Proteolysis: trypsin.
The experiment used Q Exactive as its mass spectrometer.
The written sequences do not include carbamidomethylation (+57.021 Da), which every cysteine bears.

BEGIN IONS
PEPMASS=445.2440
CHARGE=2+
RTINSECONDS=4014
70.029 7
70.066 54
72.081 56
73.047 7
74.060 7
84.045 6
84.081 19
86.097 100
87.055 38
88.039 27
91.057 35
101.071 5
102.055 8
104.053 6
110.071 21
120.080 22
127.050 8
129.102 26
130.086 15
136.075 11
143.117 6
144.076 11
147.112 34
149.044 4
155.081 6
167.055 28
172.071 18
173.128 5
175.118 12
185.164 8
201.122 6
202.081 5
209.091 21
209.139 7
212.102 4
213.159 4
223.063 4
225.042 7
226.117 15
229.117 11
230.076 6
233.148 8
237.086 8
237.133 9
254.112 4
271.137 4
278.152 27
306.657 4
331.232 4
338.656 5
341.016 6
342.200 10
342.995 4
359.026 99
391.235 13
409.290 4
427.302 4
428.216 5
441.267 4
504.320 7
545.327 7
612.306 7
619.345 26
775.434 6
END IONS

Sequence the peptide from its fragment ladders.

The precursor appears at m/z 445.2440 with charge 2+; its neutral mass is 888.473 Da.

The y ions, taken from the C-terminus, build up from water plus a proton (19.018):
y1 147.112: +128.094 = K
y2 278.152: +131.040 = M
y3 391.235: +113.083 = L/I
y4 504.320: +113.085 = L/I
y5 619.345: +115.025 = D
y? 775.434: +156.089 = maybe R, or G + V; order not shown
MH+ minus the last y ion: 114.05 = N

For the b series, read from the N-terminus and start from a proton (1.007):
b2 172.071: +171.064 = maybe G + N; order not shown
b3 271.137: +99.066 = V

The complement of y 775.434 lies 57.02 from b 172.071: G

Sequence matched: NGVDLLMK (theoretical mass 888.474 Da). The masses do not tell L from I, so that choice is not read from the ladders.

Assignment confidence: confident, 99%
Annotation: immonium V 72.081, immonium K-NH3 84.081, immonium L/I 86.097, a(1)+ 87.055, immonium D 88.039, immonium M 104.053, y(1)-H2O+ 129.102, y(1)-NH3+ 130.086, a(2)+ 144.076, y(1)+ 147.112, b(2)+ 172.071, b(3)-NH3+ 254.112, b(3)+ 271.137, y(2)+ 278.152, int(DLL) 342.200, y(3)+ 391.235, int(VDLL) 441.267, y(4)+ 504.320, y(5)+ 619.345, y(7)+ 775.434